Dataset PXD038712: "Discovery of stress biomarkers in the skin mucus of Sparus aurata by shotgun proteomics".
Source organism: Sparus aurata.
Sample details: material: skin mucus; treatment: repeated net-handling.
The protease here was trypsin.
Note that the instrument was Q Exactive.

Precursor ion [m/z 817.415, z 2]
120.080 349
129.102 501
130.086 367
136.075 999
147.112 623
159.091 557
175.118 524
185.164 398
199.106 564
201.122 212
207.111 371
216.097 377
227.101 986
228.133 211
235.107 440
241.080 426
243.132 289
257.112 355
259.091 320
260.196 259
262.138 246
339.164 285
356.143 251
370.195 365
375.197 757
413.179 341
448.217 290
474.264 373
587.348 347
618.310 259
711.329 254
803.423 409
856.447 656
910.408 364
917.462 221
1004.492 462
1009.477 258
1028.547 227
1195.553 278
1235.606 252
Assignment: IVPEWVEYDNEIK - strong
Mods: none; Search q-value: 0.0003; Protein: UDP-glucose ceramide glucosyltransferase-like 1 (UGGT2, A0A671W0D9); Protein positions: 1445-1457; Taxon: Sparus aurata; Observed mass: 1632.815 Da; Order not fixed by the main ion series: I1-V2, P3-E4, E7-Y8, D9-E11
Annotated peaks: y1-H2O = 129.102 | y1-NH3 = 130.086 | immonium Y = 136.075 | y1 = 147.112 | immonium W = 159.091 | a2 = 185.164 | y2 = 260.196 | int(PEW) = 413.179 | y5 = 618.310 | y11^2 = 711.329 | y7 = 910.408 | y8 = 1009.477 | y9 = 1195.553
Probably mixed in: VSQLEEELEEEQSNSELVAER/3 at m/z 816.38, with y1 = 175.118 | y3 = 375.197 | y4 = 474.264 | y5 = 587.348 | y7 = 803.423 | y8 = 917.462 | y9 = 1004.492